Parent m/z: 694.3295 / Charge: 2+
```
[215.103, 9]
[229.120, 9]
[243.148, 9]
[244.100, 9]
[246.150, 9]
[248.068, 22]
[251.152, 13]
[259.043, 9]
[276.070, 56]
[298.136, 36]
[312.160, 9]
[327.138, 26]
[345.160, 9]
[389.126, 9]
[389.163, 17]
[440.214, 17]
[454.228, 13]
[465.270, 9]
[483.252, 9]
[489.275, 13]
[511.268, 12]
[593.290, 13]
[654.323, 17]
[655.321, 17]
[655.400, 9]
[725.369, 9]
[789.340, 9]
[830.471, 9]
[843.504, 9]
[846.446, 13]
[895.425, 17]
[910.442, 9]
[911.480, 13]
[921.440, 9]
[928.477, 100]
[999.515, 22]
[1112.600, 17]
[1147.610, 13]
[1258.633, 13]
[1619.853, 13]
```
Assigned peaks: 248.068: a2, 345.160: int(C[Carbamidomethyl]IA), 440.214: int(PDNI), 928.477: y8, 999.515: y9, 1112.600: y10
ID: DC[Carbamidomethyl]IAPDNIVDQK
Probability: 90%
PTMs: carbamidomethylation on C2 | Share of listed intensity explained: 29% | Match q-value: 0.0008 | Protein match: Villin-1 (GSONMT00075138001, A0A060VSP0) | Taxon: Oncorhynchus mykiss | Residues whose order the peaks leave open: D1-C2, P5-K12

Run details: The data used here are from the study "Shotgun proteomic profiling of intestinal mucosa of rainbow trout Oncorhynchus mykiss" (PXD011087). The sample is from Oncorhynchus mykiss. Recorded for this sample: material: posterior intestinal mucosa; treatment: Yersinia ruckeri biotype 1 (CSF007-82) bath exposure; time: 3 days post exposure; extract: FASP tryptic digest. Protein digestion was performed with trypsin. Which instrument? TripleTOF 5600.